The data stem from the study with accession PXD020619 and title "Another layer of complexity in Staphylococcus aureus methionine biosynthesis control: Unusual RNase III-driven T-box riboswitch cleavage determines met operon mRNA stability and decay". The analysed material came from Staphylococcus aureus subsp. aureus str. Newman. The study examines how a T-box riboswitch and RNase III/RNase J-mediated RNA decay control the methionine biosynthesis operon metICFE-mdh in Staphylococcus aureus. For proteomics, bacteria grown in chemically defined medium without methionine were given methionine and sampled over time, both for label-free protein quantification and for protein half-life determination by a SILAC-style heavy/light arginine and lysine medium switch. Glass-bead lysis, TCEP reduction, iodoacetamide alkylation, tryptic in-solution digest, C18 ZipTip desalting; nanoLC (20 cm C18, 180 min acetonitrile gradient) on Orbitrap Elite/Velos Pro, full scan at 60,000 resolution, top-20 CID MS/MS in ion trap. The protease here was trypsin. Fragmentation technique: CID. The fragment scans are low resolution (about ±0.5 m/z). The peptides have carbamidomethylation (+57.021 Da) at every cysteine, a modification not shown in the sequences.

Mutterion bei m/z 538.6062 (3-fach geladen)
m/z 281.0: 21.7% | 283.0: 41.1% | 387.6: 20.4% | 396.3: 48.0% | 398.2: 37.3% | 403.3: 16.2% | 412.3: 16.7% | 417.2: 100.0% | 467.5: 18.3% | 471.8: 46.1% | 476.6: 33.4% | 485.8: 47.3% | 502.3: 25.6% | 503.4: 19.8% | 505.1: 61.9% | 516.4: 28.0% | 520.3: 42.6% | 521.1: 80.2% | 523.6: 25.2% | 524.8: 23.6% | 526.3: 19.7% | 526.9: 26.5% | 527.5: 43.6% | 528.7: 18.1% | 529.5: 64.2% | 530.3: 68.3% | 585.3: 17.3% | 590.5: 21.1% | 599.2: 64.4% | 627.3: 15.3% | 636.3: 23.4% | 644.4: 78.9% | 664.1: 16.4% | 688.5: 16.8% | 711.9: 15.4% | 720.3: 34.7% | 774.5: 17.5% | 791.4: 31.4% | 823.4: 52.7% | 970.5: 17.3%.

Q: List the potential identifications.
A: SSLRDTYFNINQR
Reliability: confident, 99%

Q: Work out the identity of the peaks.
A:
  396.3 y(6)^2+
  403.3 b(7)-H2O^2+
  412.3 b(7)^2+
  417.2 y(3)
  485.8 b(8)^2+
  530.3 y(4)
  590.5 b(10)-H2O^2+
  599.2 b(10)^2+
  627.3 y(5)-NH3
  644.4 y(5)
  664.1 y(10)^2+
  720.3 b(12)^2+ or y(11)^2+
  791.4 y(6)
  823.4 b(7)
  970.5 b(8)

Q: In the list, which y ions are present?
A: y3, y4, y5, y6 and y10.